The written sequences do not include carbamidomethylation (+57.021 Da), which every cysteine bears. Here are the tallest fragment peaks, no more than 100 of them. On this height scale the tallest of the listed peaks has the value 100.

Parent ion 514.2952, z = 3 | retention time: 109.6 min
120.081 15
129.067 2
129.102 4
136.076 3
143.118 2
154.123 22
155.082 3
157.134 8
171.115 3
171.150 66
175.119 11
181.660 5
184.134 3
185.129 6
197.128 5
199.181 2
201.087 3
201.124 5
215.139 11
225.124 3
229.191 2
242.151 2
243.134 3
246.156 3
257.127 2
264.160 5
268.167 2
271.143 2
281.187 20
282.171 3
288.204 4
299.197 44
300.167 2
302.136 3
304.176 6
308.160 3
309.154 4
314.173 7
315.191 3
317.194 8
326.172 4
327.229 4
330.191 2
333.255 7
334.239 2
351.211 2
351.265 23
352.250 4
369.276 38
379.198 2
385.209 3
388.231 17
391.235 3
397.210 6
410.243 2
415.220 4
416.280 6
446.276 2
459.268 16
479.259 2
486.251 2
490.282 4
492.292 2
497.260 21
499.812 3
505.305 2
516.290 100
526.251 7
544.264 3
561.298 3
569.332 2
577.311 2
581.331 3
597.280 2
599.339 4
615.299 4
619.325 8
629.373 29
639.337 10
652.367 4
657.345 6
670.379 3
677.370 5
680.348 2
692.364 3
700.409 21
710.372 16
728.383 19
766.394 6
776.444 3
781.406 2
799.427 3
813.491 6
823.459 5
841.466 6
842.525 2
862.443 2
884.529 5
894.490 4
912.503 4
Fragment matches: 175.119: y1 +R, 246.156: y2 +A, 317.194: y3 +A, 388.231: y4 +A, 459.268: y5 +A, 516.290: y6 +G, 629.373: y7 +L, 315.191: y7^2, 700.409: y8 +A, 813.491: y9 +L, 884.529: y10 +A, 243.134: b2 +EL, 415.220: b4 +TA, 544.264: b5 +E, 657.345: b6 +L, 728.383: b7 +A, 841.466: b8 +L, 912.503: b9 +A, 300.167: y3-NH3, 225.124: b2-H2O, 326.172: b3-H2O, 397.210: b4-H2O, 526.251: b5-H2O, 639.337: b6-H2O, 710.372: b7-H2O, 823.459: b8-H2O, 894.490: b9-H2O, 215.139: a2, 129.067: int(GA), 157.134: int(LA-CO), 185.129: int(LA), 201.087: int(AE), 242.151: int(ALG), 302.136: int(TAE), 314.173: int(AEL), 385.209: int(AELA)
Peptide candidates:
  ELTAELALALGAAAAR, probability 0.99
Calculated monoisotopic mass: 1539.8621 Da | Mass error: +1.1 ppm | Backbone bonds with an ion: 13 of 15 | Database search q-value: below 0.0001 | Organism: Mycobacterium tuberculosis | Neutral mass: 1539.864 Da | Residues whose order the peaks leave open: E1-L2, T3-A4

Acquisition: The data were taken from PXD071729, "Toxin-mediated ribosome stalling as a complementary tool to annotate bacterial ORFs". The sample under study is from Mycobacterium tuberculosis H37Rv. The protease here was trypsin. For these measurements the instrument was Orbitrap Eclipse.